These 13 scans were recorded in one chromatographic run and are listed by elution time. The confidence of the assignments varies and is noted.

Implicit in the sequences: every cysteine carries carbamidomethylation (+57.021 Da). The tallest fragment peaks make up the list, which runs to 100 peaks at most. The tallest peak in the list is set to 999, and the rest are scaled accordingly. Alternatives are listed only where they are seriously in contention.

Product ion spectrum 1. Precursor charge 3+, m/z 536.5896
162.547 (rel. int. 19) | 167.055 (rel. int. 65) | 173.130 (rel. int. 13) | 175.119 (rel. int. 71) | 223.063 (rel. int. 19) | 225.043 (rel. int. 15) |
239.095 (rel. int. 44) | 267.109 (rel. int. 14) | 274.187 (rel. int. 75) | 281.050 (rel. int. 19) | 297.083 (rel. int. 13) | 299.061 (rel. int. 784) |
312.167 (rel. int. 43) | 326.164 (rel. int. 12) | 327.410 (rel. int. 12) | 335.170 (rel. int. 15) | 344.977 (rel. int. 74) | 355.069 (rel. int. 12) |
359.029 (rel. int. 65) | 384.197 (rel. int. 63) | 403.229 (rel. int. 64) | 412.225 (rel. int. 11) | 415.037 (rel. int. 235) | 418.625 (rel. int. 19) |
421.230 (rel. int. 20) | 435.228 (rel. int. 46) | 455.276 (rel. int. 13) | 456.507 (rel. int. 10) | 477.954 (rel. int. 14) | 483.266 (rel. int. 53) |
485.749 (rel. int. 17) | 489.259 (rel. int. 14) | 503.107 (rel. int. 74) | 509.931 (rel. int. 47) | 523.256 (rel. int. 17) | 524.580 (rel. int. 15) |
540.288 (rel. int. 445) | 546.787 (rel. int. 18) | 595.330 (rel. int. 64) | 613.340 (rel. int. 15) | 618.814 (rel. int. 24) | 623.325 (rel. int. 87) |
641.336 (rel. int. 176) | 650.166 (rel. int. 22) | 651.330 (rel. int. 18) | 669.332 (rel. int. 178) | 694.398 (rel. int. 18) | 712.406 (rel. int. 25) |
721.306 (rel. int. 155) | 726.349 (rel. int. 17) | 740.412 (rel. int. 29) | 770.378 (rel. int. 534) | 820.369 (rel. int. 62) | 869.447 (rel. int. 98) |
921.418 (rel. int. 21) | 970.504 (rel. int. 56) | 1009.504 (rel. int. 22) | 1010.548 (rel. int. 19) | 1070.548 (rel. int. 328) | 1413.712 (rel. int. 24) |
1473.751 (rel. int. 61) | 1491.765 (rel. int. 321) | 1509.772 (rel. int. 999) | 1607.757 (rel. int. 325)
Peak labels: y1 = 175.119, y2 = 274.187, y5-H2O²⁺ = 326.164, y5²⁺ = 335.170, b4-H3PO4 = 384.197, y3 = 403.229, b9-H3PO4²⁺ = 421.230, y7²⁺ = 435.228, b5-H3PO4 = 483.266, y8²⁺ = 485.749, y4 = 540.288, b7-H3PO4 = 641.336, y5 = 669.332, b7-H2O = 721.306, y6 = 770.378, b8-H2O = 820.369, y7 = 869.447, b9-H2O = 921.418, y8 = 970.504, y9-H2O = 1009.504, precursor = 1607.757
Best hit: RTGS(+79.97)VGTVTEHEVR (confidence 80%); else RT(+79.97)GSVGTVTEHEVR (confidence 15%)
The site of the modification is ambiguous.

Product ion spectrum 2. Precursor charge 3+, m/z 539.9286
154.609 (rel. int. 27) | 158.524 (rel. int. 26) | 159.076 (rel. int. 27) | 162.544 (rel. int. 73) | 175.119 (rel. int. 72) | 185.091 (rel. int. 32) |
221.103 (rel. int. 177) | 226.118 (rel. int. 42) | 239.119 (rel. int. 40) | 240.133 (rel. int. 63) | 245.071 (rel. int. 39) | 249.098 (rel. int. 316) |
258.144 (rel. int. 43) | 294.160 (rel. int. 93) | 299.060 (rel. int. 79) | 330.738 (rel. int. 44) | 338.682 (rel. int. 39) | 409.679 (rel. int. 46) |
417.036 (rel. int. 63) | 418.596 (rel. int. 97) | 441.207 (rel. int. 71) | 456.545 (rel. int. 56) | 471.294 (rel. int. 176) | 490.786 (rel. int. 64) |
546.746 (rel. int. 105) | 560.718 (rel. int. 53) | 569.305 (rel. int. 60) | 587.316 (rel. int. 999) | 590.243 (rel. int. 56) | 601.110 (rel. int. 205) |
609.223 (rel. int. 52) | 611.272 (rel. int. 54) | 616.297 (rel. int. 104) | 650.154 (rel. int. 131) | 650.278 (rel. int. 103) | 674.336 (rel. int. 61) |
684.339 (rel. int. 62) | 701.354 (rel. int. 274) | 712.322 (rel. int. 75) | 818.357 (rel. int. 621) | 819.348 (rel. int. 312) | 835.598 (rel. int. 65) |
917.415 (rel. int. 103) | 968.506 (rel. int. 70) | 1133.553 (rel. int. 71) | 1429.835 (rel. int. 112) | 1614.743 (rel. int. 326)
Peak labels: y2-NH3 = 258.144, y5²⁺ = 294.160, b8²⁺ = 409.679, int(PTNQ) = 441.207, y5-H2O = 569.305, y5 = 587.316, y6-NH3 = 684.339, y6 = 701.354, b8 = 818.357, b9 = 917.415
Best hit: SDKIDSGDVNPTNQK (confidence 60%)

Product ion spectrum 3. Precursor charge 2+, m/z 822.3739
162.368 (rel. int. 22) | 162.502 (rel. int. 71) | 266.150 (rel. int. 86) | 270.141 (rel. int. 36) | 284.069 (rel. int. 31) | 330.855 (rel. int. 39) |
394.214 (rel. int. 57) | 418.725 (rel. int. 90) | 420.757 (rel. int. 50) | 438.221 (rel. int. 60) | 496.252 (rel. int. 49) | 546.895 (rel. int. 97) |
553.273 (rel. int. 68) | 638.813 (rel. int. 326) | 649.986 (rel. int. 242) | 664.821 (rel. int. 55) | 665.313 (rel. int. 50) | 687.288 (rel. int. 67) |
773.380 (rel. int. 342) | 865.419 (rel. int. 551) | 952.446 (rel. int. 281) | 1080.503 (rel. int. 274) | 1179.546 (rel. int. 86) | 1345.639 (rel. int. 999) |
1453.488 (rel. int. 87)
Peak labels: b3-H3PO4 = 270.141, y4 = 496.252, y5 = 553.273, y13²⁺ = 638.813, precursor-H3PO4²⁺ = 773.380, y8 = 865.419, y9 = 952.446, y11 = 1080.503, y14-H3PO4 = 1345.639
Best hit: SLS(+79.97)PVGASPSQGPHDK (confidence 65%); else S(+79.97)LSPVGASPSQGPHDK (confidence 25%)
The site of the modification is ambiguous.

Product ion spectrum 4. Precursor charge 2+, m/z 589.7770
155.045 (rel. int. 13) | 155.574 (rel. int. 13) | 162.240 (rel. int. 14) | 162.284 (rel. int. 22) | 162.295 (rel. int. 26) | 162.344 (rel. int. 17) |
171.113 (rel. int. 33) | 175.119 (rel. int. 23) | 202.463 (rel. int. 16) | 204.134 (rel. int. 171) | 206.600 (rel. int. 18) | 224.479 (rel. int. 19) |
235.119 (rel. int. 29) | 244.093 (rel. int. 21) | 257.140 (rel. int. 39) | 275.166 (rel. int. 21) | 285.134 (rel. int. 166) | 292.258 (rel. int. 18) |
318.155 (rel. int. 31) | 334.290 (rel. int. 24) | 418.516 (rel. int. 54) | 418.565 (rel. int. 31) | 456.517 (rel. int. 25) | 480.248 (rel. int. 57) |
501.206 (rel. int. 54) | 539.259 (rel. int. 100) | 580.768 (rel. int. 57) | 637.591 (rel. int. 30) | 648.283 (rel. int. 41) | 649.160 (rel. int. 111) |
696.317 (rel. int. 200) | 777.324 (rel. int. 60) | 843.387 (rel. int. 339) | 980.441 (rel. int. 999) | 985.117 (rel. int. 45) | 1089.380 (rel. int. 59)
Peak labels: a2 = 171.113, y2 = 204.134, int(PH) = 235.119, int(HF-CO) = 257.140, int(HF) = 285.134, b3-H2O = 318.155, y4 = 480.248, int(HFTD) = 501.206, y9²⁺ = 539.259, precursor-H2O²⁺ = 580.768, y6 = 696.317, y7 = 843.387, y8 = 980.441
Best hit: TPHFTDFEGK (confidence 99%)
Mods: none | Matched intensity: 76% | Bonds covered: 6 of 9 | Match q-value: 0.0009

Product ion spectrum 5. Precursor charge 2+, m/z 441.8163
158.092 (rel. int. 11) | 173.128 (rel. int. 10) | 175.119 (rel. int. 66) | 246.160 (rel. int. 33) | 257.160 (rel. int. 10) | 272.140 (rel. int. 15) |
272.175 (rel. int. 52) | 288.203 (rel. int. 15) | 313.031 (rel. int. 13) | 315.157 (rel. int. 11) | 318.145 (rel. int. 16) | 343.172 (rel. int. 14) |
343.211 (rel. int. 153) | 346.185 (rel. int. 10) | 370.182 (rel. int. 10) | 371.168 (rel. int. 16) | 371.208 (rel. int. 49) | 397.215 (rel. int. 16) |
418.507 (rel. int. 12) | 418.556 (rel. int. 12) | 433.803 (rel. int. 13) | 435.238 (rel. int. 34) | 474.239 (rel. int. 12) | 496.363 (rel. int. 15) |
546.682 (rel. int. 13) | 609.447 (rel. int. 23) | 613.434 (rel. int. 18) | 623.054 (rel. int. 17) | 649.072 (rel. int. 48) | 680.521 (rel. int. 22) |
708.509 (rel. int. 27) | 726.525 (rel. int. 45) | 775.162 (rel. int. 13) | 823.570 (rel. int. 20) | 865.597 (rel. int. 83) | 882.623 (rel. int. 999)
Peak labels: y1-NH3 = 158.092, y1 = 175.119, y2-NH3 = 257.160, b4 = 496.363, b5 = 609.447, y5 = 613.434, a6 = 680.521, b6 = 708.509, y6 = 726.525, precursor = 882.623
Best hit: RIILIVR (confidence 75%)

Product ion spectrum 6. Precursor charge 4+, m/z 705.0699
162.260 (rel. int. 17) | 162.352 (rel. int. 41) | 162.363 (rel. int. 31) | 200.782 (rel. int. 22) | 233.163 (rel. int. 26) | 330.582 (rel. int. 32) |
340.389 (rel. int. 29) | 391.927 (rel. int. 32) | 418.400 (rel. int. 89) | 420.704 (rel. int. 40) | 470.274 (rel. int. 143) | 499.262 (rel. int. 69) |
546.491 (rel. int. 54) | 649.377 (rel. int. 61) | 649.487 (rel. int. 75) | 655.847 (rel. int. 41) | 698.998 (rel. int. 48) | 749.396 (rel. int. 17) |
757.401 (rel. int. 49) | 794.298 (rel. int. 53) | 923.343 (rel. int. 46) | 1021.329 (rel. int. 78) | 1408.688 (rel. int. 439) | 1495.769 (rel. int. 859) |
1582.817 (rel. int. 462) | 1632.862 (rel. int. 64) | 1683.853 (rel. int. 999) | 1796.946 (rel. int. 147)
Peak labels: y8²⁺ = 470.274, y13³⁺ = 499.262, b8-H3PO4 = 794.298, b9-H3PO4 = 923.343, b9 = 1021.329, y13 = 1495.769, y14 = 1582.817, y15 = 1683.853, y16 = 1796.946
Best hit: GHAS(+79.97)ESNEEITSPACLDGLNRPVQR (confidence 45%); else GHASES(+79.97)NEEITSPACLDGLNRPVQR (confidence 40%)
The site of the modification is ambiguous.

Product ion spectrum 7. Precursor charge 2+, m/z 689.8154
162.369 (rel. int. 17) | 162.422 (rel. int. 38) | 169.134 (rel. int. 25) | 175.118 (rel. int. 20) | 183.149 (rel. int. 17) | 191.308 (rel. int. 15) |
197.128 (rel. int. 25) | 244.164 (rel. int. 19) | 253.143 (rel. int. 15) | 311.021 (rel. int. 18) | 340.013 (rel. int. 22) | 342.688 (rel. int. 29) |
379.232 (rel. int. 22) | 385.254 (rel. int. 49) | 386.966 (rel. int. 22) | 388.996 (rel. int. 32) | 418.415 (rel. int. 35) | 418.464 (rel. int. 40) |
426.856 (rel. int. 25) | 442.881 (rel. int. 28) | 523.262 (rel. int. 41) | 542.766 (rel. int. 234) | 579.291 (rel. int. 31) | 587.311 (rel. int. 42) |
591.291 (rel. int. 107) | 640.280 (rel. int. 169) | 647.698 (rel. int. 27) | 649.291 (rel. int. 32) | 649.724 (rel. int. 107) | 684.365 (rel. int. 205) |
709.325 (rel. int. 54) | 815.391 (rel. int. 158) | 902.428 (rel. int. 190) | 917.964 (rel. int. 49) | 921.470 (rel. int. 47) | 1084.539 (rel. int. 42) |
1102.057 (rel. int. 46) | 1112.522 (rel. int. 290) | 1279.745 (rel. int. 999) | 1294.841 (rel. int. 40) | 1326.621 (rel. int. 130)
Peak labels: a2 = 169.134, y1 = 175.118, b2 = 197.128, b4-H3PO4 = 379.232, y3 = 385.254, y10-H3PO4²⁺ = 542.766, y11-H3PO4²⁺ = 591.291, y11²⁺ = 640.280, y7 = 815.391, y8 = 902.428, y10-H3PO4 = 1084.539
Best hit: VPS(+79.97)LSGDEEPLR (confidence 98%)
Mods: phosphorylation on S3 | Matched intensity: 29% | Bonds covered: 6 of 11 | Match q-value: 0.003

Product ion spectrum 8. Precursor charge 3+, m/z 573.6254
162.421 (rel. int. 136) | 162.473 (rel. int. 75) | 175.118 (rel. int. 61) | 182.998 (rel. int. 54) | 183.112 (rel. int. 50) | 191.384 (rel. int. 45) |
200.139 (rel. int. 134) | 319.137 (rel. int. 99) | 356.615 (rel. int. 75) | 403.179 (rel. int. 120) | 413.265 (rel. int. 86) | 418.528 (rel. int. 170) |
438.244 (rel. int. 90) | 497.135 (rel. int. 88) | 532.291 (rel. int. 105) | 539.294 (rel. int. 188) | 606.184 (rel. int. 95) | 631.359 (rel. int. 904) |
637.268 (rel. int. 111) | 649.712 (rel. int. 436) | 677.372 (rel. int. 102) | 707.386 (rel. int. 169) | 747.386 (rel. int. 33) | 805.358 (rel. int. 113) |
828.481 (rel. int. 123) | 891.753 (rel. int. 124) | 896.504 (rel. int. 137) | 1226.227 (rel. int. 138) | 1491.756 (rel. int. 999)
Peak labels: y1 = 175.118, y5²⁺ = 319.137, y7²⁺ = 403.179, b4 = 532.291, y5-H3PO4 = 539.294, b5 = 631.359, y5 = 637.268, y7-H3PO4 = 707.386, y7 = 805.358, b8-H2O = 896.504
Best hit: RIDFVPVSPAPS(+79.97)PTR (confidence 60%); else RIDFVPVSPAPSPT(+79.97)R (confidence 30%)
The site of the modification is ambiguous.

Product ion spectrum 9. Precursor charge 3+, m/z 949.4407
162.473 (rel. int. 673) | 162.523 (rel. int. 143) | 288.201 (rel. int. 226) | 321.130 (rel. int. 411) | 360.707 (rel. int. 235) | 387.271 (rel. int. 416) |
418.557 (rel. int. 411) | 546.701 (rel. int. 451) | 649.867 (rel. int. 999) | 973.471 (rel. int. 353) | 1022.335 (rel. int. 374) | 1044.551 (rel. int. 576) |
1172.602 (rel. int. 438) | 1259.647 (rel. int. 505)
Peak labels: y2 = 288.201, y3 = 387.271, y8 = 1044.551, y10 = 1172.602, y11 = 1259.647
Best hit: GSVSS(+79.97)PHGSPTLSGQQSGANEDIWVLR (confidence 25%); else GSVSSPHGS(+79.97)PTLSGQQSGANEDIWVLR (confidence 20%); else GSVS(+79.97)SPHGSPTLSGQQSGANEDIWVLR (confidence 5%)
The site of the modification is ambiguous.

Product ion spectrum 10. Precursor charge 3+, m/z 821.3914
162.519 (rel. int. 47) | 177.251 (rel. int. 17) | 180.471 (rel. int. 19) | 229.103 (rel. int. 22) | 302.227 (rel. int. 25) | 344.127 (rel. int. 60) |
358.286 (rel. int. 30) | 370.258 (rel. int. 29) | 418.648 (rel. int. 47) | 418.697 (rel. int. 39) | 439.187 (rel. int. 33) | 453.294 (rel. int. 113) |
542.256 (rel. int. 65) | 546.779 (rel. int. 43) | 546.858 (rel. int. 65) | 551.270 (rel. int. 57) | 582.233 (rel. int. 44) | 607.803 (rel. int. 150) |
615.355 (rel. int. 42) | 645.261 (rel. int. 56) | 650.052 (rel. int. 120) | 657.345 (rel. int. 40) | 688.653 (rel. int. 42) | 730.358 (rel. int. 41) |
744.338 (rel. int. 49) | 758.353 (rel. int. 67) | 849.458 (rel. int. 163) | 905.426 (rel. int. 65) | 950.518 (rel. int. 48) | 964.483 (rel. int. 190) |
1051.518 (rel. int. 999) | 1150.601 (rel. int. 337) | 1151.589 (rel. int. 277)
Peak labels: int(PMD) = 344.127, b7-NH3²⁺ = 439.187, b4-H3PO4 = 453.294, b4 = 551.270, b11-H3PO4²⁺ = 607.803, y5 = 615.355, b12-H3PO4²⁺ = 657.345, y7 = 849.458, y8 = 964.483, y9 = 1051.518, y10 = 1150.601
Best hit: RKS(+79.97)VPMDMSSLVSDSFAHLFK (confidence 75%); else RKSVPMDMSS(+79.97)LVSDSFAHLFK (confidence 5%); else RKSVPMDMS(+79.97)SLVSDSFAHLFK (confidence 5%)
The site of the modification is ambiguous.

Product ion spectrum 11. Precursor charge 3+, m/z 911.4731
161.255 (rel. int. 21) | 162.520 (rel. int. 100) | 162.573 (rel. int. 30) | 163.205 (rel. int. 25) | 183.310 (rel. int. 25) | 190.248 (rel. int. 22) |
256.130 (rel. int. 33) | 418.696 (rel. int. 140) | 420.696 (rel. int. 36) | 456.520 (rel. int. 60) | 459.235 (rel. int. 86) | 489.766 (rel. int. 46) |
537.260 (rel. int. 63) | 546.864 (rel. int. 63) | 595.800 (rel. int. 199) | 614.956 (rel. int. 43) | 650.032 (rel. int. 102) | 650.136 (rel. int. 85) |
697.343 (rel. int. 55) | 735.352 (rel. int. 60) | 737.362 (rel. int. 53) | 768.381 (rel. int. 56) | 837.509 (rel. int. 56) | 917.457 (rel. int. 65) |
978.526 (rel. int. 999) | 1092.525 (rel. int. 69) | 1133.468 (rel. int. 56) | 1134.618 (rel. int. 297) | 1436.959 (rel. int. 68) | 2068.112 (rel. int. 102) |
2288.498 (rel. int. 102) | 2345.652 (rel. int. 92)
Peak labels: b9-H2O²⁺ = 459.235, y10²⁺ = 489.766, b12-H2O²⁺ = 595.800, y7 = 697.343, b7 = 735.352, y8 = 768.381, b9-H3PO4 = 837.509, b9-H2O = 917.457, y10 = 978.526, b11-NH3 = 1092.525, y12 = 1134.618
Best hit: RGS(+79.97)GIIATVSSVSGFVGVPLATGYAASK (confidence 55%)

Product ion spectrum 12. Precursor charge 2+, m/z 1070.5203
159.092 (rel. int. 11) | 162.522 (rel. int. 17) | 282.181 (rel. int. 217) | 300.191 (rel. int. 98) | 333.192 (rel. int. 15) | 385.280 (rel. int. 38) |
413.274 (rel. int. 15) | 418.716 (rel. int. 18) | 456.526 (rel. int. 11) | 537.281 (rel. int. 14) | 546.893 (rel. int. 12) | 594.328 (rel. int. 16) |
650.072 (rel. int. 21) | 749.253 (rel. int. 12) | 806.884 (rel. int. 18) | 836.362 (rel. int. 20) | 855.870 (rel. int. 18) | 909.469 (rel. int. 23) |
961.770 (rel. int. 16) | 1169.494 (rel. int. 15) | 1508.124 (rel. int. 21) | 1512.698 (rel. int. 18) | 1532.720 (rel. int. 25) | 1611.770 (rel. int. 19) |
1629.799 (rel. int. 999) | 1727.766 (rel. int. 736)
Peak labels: imm(W) = 159.092, b3-H2O = 282.181, b3 = 300.191, y2 = 333.192, a4 = 385.280, b4 = 413.274, y4 = 537.281, int(PPTALN) = 594.328, y7-H3PO4 = 836.362, y15-NH3²⁺ = 855.870, y15-H3PO4 = 1629.799, y15 = 1727.766
Best hit: VSIIPPTALNSIDS(+79.97)DGFWK (confidence 70%); else VSIIPPTALNS(+79.97)IDSDGFWK (confidence 15%)
The site of the modification is ambiguous.

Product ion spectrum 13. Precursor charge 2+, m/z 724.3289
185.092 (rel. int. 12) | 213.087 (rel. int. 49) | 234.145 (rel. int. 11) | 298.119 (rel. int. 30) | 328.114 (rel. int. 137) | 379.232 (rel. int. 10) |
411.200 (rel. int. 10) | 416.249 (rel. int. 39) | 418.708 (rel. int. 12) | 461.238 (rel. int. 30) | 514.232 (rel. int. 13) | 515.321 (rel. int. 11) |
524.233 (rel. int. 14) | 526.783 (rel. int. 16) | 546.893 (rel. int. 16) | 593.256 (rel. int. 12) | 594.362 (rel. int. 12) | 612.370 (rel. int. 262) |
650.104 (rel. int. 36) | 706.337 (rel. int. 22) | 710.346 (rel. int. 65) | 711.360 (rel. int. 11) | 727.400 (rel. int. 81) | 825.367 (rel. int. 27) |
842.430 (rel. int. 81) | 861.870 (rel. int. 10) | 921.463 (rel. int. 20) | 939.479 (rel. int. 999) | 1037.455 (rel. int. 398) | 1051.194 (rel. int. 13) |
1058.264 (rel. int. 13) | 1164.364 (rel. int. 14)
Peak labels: int(PD-CO) = 185.092, int(PD) = 213.087, y2 = 234.145, b2 = 298.119, int(PDD) = 328.114, b3 = 411.200, y4-H3PO4 = 416.249, y4 = 514.232, y5-H3PO4 = 515.321, int(PDDPV) = 524.233, y10-H3PO4²⁺ = 526.783, y6-H3PO4 = 612.370, y6 = 710.346, y7-H3PO4 = 727.400, y7 = 825.367, y8-H3PO4 = 842.430, y9-H3PO4 = 939.479, y9 = 1037.455
Best hit: (-17.03)-QWLPDDPVS(+79.97)LSK (confidence 90%); else (-17.03)-QWLPDDPVSLS(+79.97)K (confidence 10%)
The site of the modification is ambiguous.
Mods: cyclisation to pyroglutamate on the N-terminus and phosphorylation on S9 | Matched intensity: 91% | Bonds covered: 6 of 11 | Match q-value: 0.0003

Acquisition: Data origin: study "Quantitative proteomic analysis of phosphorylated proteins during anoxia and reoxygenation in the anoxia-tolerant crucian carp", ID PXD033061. Sample source (organism): Carassius carassius. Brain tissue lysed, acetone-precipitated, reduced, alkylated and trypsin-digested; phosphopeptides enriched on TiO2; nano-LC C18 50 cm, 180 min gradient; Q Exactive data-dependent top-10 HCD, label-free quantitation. The sample: material: brain; extract: phosphopeptides (TiO2 enrichment). The proteins underwent trypsin digestion. The peptides were measured on Q Exactive.